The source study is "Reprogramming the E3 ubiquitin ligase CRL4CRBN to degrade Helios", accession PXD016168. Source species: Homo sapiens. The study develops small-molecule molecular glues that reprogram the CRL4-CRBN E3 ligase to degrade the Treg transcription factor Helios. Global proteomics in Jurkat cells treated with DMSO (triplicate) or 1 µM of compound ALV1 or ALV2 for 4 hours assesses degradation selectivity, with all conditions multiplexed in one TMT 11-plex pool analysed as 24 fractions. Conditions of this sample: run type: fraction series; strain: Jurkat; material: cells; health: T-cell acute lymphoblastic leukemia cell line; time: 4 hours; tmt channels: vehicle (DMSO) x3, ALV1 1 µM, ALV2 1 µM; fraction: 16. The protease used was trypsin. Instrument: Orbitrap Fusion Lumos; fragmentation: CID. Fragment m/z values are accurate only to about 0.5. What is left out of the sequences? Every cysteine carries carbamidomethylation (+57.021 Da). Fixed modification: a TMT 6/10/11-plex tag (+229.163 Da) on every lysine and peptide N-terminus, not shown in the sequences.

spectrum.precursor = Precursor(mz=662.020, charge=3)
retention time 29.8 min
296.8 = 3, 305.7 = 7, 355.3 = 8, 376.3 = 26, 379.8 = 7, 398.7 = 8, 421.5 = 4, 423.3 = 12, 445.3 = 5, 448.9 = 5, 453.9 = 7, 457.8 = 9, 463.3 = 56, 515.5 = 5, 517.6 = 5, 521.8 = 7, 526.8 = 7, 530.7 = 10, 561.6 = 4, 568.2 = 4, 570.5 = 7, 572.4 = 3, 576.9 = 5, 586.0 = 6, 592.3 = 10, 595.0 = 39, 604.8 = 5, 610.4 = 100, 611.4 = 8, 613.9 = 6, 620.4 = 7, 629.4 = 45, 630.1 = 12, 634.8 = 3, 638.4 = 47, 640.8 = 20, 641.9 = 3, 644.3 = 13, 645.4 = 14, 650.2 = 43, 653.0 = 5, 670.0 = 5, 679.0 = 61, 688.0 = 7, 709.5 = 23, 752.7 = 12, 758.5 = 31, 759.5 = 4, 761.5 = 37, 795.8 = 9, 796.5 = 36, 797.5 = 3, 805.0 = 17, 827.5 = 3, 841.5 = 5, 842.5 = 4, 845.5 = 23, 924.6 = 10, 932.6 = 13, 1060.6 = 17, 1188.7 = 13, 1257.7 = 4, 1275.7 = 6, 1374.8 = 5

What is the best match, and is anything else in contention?
EGTQLSSQQSVM(+15.99)SK
Match confidence: 0.99

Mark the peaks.
- 610.4: y3
- 679.0: b11-H2O^2
- 463.3: y2
- 638.4: b10^2
- 629.4: b10-H2O^2
- 595.0: b9^2
- 761.5: b12^2
- 796.5: y5
- 758.5: b5
- 376.3: y1
- 709.5: y4
- 845.5: b6
- 1060.6: b8
- 645.4: b4
- 932.6: b7
- 1188.7: b9
- 752.7: b12-H2O^2
- 423.3: b6^2
- 592.3: y3-H2O
- 530.7: b8^2
- 924.6: y6
- 457.8: b7-H2O^2
- 795.8: b13-H2O^2
- 355.3: y4^2
- 611.4: y3 13C
- 688.0: b11^2
- 570.5: y8^2
- 305.7: y3^2
- 526.8: y7^2
- 521.8: b8-H2O^2
- 613.9: y9^2
- 586.0: b9-H2O^2
- 1275.7: b10
- 1374.8: b11
- 445.3: y2-H2O
- 1257.7: b10-H2O
- 759.5: b5 13C
- 797.5: y5 13C
- 827.5: b6-H2O

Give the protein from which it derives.
Protein mono-ADP-ribosyltransferase PARP14 (PARP14, Q460N5), residues 1387 to 1400.

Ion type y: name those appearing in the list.
y1, y2, y3, y4, y5, y6, y7, y8 and y9.

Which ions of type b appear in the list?
b4, b5, b6, b7, b8, b9, b10, b11 and b12.

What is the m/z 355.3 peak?
m/z 355.3 is labelled y4^2, which refers to the last 4 residues (VMSK), charge 2+.